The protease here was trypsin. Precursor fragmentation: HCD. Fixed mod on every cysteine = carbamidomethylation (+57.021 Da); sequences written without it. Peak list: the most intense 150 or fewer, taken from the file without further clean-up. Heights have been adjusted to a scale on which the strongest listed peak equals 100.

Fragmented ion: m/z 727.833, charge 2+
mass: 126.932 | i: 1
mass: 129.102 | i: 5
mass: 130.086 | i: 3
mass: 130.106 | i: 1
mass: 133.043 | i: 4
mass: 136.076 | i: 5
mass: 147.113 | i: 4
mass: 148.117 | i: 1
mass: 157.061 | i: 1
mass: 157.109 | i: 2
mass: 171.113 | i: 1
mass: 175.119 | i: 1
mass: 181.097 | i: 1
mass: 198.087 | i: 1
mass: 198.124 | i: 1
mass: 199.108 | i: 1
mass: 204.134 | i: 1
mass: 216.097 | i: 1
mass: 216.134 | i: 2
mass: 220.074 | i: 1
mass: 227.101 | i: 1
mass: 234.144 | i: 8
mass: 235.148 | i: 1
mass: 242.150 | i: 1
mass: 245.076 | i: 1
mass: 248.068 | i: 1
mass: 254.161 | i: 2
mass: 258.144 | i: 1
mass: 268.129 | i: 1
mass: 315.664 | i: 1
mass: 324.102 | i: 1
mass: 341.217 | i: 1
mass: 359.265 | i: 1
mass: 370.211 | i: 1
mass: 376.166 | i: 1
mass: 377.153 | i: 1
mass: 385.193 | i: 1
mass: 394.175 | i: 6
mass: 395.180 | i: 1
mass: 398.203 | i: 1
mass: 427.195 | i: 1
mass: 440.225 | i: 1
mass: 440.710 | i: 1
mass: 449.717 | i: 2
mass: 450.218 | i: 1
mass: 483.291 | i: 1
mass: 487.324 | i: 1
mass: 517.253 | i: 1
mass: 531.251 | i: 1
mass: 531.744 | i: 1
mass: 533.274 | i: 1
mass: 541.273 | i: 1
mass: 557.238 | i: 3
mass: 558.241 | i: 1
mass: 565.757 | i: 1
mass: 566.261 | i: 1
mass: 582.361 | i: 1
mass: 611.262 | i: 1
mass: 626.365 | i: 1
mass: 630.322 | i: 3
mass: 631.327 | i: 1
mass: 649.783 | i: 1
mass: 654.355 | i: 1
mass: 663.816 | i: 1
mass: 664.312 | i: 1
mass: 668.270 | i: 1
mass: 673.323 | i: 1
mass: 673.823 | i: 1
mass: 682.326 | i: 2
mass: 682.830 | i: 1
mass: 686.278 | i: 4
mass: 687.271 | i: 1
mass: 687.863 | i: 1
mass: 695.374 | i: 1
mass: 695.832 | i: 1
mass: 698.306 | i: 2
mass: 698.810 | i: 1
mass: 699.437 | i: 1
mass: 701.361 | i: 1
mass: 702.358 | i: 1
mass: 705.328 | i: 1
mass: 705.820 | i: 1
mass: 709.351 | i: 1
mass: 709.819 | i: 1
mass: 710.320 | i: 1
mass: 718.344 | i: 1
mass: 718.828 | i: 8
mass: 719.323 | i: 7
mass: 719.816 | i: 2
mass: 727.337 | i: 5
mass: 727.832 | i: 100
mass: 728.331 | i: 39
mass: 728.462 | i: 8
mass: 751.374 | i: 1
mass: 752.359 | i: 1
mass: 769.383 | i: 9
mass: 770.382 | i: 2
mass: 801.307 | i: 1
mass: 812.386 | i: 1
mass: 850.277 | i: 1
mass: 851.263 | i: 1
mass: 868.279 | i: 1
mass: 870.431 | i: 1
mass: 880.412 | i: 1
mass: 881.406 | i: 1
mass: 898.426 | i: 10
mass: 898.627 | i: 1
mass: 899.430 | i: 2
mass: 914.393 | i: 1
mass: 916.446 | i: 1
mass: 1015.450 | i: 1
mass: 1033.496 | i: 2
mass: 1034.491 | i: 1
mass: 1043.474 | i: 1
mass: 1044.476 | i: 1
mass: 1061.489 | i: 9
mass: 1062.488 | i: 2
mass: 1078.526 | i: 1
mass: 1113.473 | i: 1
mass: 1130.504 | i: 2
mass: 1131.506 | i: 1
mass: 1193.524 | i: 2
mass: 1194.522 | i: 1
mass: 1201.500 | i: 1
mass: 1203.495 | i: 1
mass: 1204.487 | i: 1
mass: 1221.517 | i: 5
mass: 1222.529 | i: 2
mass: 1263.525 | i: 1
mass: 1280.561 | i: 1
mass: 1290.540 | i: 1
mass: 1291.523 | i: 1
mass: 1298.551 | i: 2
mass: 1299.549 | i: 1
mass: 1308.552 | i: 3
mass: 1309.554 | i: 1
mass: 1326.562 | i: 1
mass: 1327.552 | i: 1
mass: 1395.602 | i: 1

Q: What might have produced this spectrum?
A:
* RPGETLDEYCSK (confidence 0.99)

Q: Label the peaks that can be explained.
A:
y1 147.113
y2 234.144
y3 394.175
y4 557.238
y5 686.278
y6 801.307
y7 914.393
y8 1015.450
y10 1201.500
y11 1298.551
y11^2 649.783
b2 254.161
b4 440.225
b5 541.273
b6 654.355
b7 769.383
b7^2 385.193
b8 898.426
b8^2 449.717
b9 1061.489
b9^2 531.251
b10 1221.517
b10^2 611.262
b11 1308.552
y1-H2O 129.102
y1-NH3 130.086
y2-H2O 216.134
y3-H2O 376.166
y3-NH3 377.153
y5-H2O 668.270
b7-H2O 751.374
b7-NH3 752.359
b8-H2O 880.412
b8-NH3 881.406
b8-H2O^2 440.710
b9-H2O 1043.474
b10-H2O 1203.495
b10-NH3 1204.487
b11-H2O 1290.540
b11-NH3 1291.523
a6 626.365
a8 870.431
a9 1033.496
a10 1193.524
a11 1280.561
prec-H2O^2 718.828
prec^2 727.832
CS-CO internal 220.074
DE internal 245.076
CS internal 248.068
YC internal 324.102
immonium C(cam) 133.043
immonium Y 136.076
y1-H2O iso1 130.106
y1 iso1 148.117
y2 iso1 235.148
y3 iso1 395.180
b8^2 iso1 450.218
y4 iso1 558.241
prec-H2O^2 iso1 719.323
prec^2 iso1 728.331
b7 iso1 770.382
b8 iso1 899.430
a9 iso1 1034.491
b9 iso1 1062.488
a10 iso1 1194.522
b10 iso1 1222.529
y11 iso1 1299.549
b11 iso1 1309.554

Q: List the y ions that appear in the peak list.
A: y1, y2, y3, y4, y5, y6, y7, y8, y10 and y11.

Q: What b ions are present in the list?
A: b2, b4, b5, b6, b7, b8, b9, b10 and b11.

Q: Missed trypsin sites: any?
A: No.